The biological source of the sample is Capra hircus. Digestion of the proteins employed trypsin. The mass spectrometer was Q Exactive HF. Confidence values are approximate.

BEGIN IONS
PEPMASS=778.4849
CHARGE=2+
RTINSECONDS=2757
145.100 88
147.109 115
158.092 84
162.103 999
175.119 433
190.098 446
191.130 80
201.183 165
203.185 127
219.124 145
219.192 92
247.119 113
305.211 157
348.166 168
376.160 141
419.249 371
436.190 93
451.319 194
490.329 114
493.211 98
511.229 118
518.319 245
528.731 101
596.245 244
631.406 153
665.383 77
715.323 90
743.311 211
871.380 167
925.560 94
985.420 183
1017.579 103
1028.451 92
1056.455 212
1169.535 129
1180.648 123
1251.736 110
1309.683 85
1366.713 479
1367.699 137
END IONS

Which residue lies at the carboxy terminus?
K, lysine.

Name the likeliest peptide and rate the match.
[iTRAQ8plex]-NVIFVIDK[iTRAQ8plex] [0.90]

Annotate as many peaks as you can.
whole tag 305.211
b1 419.249
y1 451.319
a2 490.329
b2 518.319
b3 631.406
y5 925.560

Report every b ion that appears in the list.
b1, b2 and b3.

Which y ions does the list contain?
y1 and y5.